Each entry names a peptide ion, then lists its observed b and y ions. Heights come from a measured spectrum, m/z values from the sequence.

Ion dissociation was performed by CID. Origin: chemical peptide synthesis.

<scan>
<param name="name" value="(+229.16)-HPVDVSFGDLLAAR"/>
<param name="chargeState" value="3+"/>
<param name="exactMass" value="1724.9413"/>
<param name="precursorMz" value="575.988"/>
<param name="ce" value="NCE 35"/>
<mz>175.119 246.156 282.179 317.193 339.692 367.229 389.226 430.277 431.743 432.742 464.282 475.259 506.277 524.793 534.787 543.361 563.350 592.301 648.843 658.388 678.377 680.367 705.385 715.410 740.904 776.422 777.446 862.478 864.478 949.510 1048.579 1163.605</mz>
<rel_int>38 77 141 282 500 231 333 346 179 385 26 77 51 38 179 179 128 295 615 231 154 77 474 1000 295 115 192 359 192 308 38 90</rel_int>
<assignment>"y1" "y2" "b3^2+" "y3" "b4^2+" "b1" "b5^2+" "y4" "y8^2+" "b6^2+" "b2" "y9^2+" "b7^2+" "y10^2+" "b8^2+" "y5" "b3" "b9^2+" "b10^2+" "y6" "b4" "y13^2+" "b11^2+" "y7" "b12^2+" "b13^2+" "b5" "y8" "b6" "y9" "y10" "y11"</assignment>
</scan>

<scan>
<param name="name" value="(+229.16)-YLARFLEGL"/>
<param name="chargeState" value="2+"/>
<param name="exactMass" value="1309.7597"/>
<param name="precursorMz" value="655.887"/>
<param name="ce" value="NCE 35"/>
<mz>367.232 393.234 431.250 440.766 497.308 506.318 561.829 577.355 578.318 590.340 733.456 734.420 805.457 880.524 918.541 993.608 1122.651 1179.672</mz>
<rel_int>150 150 10 50 150 130 1000 100 20 200 40 50 170 10 290 40 30 10</rel_int>
<assignment>"b4^2+" "b1" "y4" "b5^2+" "b6^2+" "b2" "b7^2+" "b3" "y5" "b8^2+" "b4" "y6" "y7" "b5" "y8" "b6" "b7" "b8"</assignment>
</scan>

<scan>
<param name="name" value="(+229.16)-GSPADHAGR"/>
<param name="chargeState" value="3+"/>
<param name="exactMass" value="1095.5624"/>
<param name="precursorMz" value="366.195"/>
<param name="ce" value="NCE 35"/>
<mz>116.574 175.119 220.622 232.140 278.135 287.192 303.178 313.654 374.224 397.703 405.696 433.222 440.236 461.733 471.276 542.314 555.263 626.300 657.341</mz>
<rel_int>10 530 340 110 60 10 360 10 190 230 20 70 550 1000 40 100 90 20 240</rel_int>
<assignment>"y2^2+" "y1" "y4^2+" "y2" "y5^2+" "b1" "y3" "y6^2+" "b2" "b6^2+" "y8^2+" "b7^2+" "y4" "b8^2+" "b3" "b4" "y5" "y6" "b5"</assignment>
</scan>

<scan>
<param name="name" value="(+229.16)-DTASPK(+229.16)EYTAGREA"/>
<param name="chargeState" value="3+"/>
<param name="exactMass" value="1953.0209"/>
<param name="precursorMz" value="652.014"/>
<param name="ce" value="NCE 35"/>
<mz>216.614 345.197 432.220 446.245 503.257 517.282 529.816 594.337 604.305 627.338 675.869 701.367 719.380 726.393 754.899 761.911 767.368 790.422 805.423 868.473 896.411 1058.625 1350.731</mz>
<rel_int>10 520 20 40 40 50 120 1000 100 10 270 10 90 130 80 70 130 90 630 10 30 10 10</rel_int>
<assignment>"y4^2+" "b1" "y4" "b2" "y5" "b3" "b6^2+" "b7^2+" "y6" "y9^2+" "b8^2+" "b5" "y11^2+" "b9^2+" "y12^2+" "b10^2+" "y7" "b11^2+" "y13^2+" "b12^2+" "y8" "b6" "b8"</assignment>
</scan>

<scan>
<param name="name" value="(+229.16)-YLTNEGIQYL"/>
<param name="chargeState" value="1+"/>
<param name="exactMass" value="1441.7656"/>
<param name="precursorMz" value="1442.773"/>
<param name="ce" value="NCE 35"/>
<mz>506.318 607.365 721.408 722.372 850.451 907.472 1020.556 1148.615 1311.678</mz>
<rel_int>120 120 210 80 480 610 750 1000 630</rel_int>
<assignment>"b2" "b3" "b4" "y6" "b5" "b6" "b7" "b8" "b9"</assignment>
</scan>

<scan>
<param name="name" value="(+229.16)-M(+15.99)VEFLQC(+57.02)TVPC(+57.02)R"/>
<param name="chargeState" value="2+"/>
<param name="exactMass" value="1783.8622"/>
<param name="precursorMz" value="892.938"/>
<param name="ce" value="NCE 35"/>
<mz>432.202 1180.560 1309.603 1353.674 1408.671</mz>
<rel_int>1000 667 333 333 333</rel_int>
<assignment>"y3" "y9" "y10" "b9" "y11"</assignment>
</scan>

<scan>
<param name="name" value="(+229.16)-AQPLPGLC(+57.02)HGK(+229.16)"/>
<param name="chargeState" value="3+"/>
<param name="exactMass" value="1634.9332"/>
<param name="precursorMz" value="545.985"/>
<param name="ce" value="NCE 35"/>
<mz>285.682 301.207 365.697 376.276 422.239 429.266 433.297 450.750 499.276 526.319 555.818 570.356 602.329 604.345 630.840 639.403 730.387 793.477 843.471 900.492 906.561 997.545 1066.592</mz>
<rel_int>420 50 220 180 70 480 1000 30 720 50 20 590 130 130 90 920 280 250 40 60 290 160 220</rel_int>
<assignment>"y3^2+" "b1" "y4^2+" "y1" "y5^2+" "b2" "y2" "y6^2+" "y7^2+" "b3" "y8^2+" "y3" "b9^2+" "y9^2+" "b10^2+" "b4" "y4" "b6" "y5" "y6" "b7" "y7" "b8"</assignment>
</scan>

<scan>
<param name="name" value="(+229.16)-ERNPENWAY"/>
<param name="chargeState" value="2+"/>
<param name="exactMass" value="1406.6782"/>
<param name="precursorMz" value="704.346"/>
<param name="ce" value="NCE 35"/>
<mz>359.213 428.230 485.251 515.314 553.241 578.291 613.809 629.357 682.283 779.336 855.452 969.495 1049.480 1155.574 1226.612</mz>
<rel_int>30 110 260 30 20 500 1000 90 30 40 70 120 40 30 20</rel_int>
<assignment>"b1" "b5^2+" "b6^2+" "b2" "y4" "b7^2+" "b8^2+" "b3" "y5" "y6" "b5" "b6" "y8" "b7" "b8"</assignment>
</scan>

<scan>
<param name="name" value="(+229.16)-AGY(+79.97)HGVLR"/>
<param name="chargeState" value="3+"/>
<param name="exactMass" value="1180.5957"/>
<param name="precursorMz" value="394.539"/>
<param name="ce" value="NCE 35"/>
<mz>175.119 288.203 291.180 301.207 358.229 369.662 387.271 398.173 412.694 441.205 444.293 447.707 504.249 581.352 601.258</mz>
<rel_int>130 170 180 20 50 1000 140 60 30 50 980 200 110 20 130</rel_int>
<assignment>"y1" "y2" "y5^2+" "b1" "b2" "b4^2+" "y3" "b5^2+" "y6^2+" "y7^2+" "y4" "b6^2+" "b7^2+" "y5" "b3"</assignment>
</scan>

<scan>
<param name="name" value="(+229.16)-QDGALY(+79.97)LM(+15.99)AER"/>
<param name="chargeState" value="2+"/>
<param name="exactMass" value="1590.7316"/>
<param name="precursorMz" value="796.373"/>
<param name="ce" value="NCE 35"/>
<mz>304.162 358.229 375.199 473.256 522.234 530.277 531.738 601.314 617.762 635.318 714.398 878.348 957.428 991.432 1062.469 1070.512 1119.490 1217.547 1234.517 1288.585 1417.627</mz>
<rel_int>40 130 60 1000 30 80 10 90 20 40 100 50 110 50 40 80 580 100 70 20 80</rel_int>
<assignment>"y2" "b1" "y3" "b2" "y4" "b3" "y8^2+" "b4" "y10^2+" "y5" "b5" "y6" "b6" "y7" "y8" "b7" "y9" "b8" "y10" "b9" "b10"</assignment>
</scan>

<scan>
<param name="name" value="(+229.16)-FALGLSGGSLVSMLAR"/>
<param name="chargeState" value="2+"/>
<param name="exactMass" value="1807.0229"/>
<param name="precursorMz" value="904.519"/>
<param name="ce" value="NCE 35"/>
<mz>359.240 377.239 448.276 467.263 490.281 561.360 577.313 618.381 676.381 716.403 731.465 789.465 818.497 875.519 876.497 932.540 933.519 990.540 1019.572 1077.572 1132.656 1190.656 1231.725 1247.678 1318.757 1360.762 1431.799 1449.797 1562.881 1633.918</mz>
<rel_int>20 360 570 20 30 480 140 520 80 30 480 80 270 120 150 60 150 400 120 780 100 280 190 1000 70 440 540 30 70 120</rel_int>
<assignment>"y3" "b1" "b2" "y9^2+" "y4" "b3" "y5" "b4" "y6" "y15^2+" "b5" "y7" "b6" "b7" "y8" "b8" "y9" "y10" "b9" "y11" "b10" "y12" "b11" "y13" "b12" "y14" "y15" "b13" "b14" "b15"</assignment>
</scan>

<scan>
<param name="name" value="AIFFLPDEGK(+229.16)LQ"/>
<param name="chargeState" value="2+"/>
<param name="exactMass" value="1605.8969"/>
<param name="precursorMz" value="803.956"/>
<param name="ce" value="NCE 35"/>
<mz>332.197 479.265 508.285 564.827 592.349 617.418 638.361 674.440 689.402 711.895 730.921 768.437 918.509 933.472 1015.562 1128.646 1275.715 1347.751 1460.835</mz>
<rel_int>70 186 163 163 256 47 93 209 47 186 744 47 23 47 1000 70 47 47 70</rel_int>
<assignment>"b3" "b4" "y7^2+" "y8^2+" "b5" "y3" "y9^2+" "y4" "b6" "y10^2+" "b11^2+" "y11^2+" "y6" "b8" "y7" "y8" "y9" "b10" "b11"</assignment>
</scan>

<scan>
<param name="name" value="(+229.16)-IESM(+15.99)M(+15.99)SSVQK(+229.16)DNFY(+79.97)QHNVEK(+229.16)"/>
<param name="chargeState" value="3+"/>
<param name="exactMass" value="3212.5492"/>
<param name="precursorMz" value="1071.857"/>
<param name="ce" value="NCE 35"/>
<mz>343.254 359.718 376.276 472.297 492.277 505.318 559.329 604.387 613.792 706.364 718.430 744.348 801.861 806.428 853.400 855.489 863.941 920.963 940.432 980.490 983.547 994.497 1027.464 1044.519 1094.054 1116.012 1126.532 1137.570 1180.041 1181.086 1226.577 1248.571 1254.591 1305.592 1355.126 1371.637 1373.645 1419.648 1436.158 1487.688 1602.715 1726.876</mz>
<rel_int>10 20 120 40 10 50 20 40 20 10 90 70 10 30 20 100 260 50 30 70 70 80 90 1000 20 40 20 30 30 30 30 30 30 20 40 30 30 60 10 160 20 20</rel_int>
<assignment>"b1" "y4^2+" "y1" "b2" "y6^2+" "y2" "b3" "y3" "y7^2+" "b4" "y4" "y9^2+" "y10^2+" "b10^2+" "b5" "y5" "b11^2+" "b12^2+" "b6" "y11^2+" "y6" "b13^2+" "b7" "y12^2+" "y13^2+" "b14^2+" "b8" "y14^2+" "b15^2+" "y15^2+" "y7" "b16^2+" "b9" "b17^2+" "b18^2+" "y18^2+" "y8" "b19^2+" "y19^2+" "y9" "y10" "b11"</assignment>
</scan>

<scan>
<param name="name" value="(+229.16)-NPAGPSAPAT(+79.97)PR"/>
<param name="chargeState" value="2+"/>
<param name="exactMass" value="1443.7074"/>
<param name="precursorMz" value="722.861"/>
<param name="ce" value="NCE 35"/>
<mz>272.172 344.213 441.266 453.186 502.732 512.303 524.223 551.258 569.324 621.276 692.313 753.409 779.345 824.446 876.398 921.499 933.419 992.536 1004.456 1101.509 1173.550</mz>
<rel_int>1000 340 20 20 20 110 20 20 130 180 130 60 30 370 50 10 50 50 130 200 30</rel_int>
<assignment>"y2" "b1" "b2" "y3" "y10^2+" "b3" "y4" "y11^2+" "b4" "y5" "y6" "b6" "y7" "b7" "y8" "b8" "y9" "b9" "y10" "y11" "b10"</assignment>
</scan>